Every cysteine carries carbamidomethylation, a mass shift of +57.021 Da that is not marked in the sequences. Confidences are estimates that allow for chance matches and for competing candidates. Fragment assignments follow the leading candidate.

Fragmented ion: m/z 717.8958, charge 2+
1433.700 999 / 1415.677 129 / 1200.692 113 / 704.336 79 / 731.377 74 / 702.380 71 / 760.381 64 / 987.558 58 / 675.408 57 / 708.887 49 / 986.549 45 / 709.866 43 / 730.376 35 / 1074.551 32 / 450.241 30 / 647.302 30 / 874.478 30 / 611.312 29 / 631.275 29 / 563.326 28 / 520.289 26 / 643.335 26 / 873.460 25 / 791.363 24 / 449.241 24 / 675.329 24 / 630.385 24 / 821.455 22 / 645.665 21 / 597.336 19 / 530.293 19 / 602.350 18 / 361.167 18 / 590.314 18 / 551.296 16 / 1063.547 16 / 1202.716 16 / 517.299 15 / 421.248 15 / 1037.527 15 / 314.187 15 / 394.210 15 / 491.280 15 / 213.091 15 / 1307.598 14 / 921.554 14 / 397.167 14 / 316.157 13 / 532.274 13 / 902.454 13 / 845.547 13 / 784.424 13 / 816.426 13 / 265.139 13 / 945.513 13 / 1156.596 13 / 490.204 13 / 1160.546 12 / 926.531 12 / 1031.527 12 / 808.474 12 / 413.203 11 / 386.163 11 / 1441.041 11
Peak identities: 532.274 y4 | 647.302 y5 +D | 760.381 y6 +L | 873.460 y7 +L | 986.549 y8 +L | 1200.692 y9 +K[hydroxyisobutyryl] | 449.241 b3 +AYK[hydroxyisobutyryl] | 675.408 b5 +LL | 421.248 a3 | 708.887 prec-H2O 2+
Candidates, best first:
* AYK[hydroxyisobutyryl]LLLDQEQK (very likely, 90%)
Modified residues: hydroxyisobutyrylation on K3
Formula: C65H107N15O21
Precursor error: +0.3 ppm
Protein match: DnaJ homolog subfamily C member 8 (Dnajc8, Q6NZB0)
Taxon: Mus musculus
Precursor neutral mass: 1433.777 Da
Order not fixed by the main ion series: A1-Y2, Q8-K11

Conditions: Source species: Mus musculus. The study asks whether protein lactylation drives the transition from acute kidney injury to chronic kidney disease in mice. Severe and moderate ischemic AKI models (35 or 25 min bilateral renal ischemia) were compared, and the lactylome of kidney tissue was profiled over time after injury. Experimental condition: material: kidney. Cleavage enzyme: trypsin. For these measurements the instrument was timsTOF Pro. Charge deconvolution was applied to those fragments whose charge was readable.